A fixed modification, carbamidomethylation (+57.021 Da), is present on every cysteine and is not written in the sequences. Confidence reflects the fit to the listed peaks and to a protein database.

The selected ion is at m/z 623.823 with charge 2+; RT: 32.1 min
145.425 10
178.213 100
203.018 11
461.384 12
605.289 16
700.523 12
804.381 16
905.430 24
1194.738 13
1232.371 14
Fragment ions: 905.430 is y8 | 804.381 is y7 | 605.289 is y5
Peptide call: VK(+114.04)TAQVSDER
Confidence: 0.90
Other candidates: none
Modified residues: a diglycine remnant of ubiquitin on K2
Elemental formula: C50H87N17O20
Share of listed intensity explained: 24%
Cleavages seen: 3 of 9
Species: Homo sapiens

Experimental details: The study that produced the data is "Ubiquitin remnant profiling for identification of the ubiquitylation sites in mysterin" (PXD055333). The sample is from Homo sapiens. Sample details: strain: HEK293T; material: cells; genotype: mysterin RING finger mutant (H4014N) overexpression; extract: K-ε-GG ubiquitin remnant peptide enrichment. Peptides were generated by digestion with trypsin. The instrument was Orbitrap Fusion Lumos, and the fragmentation method was HCD.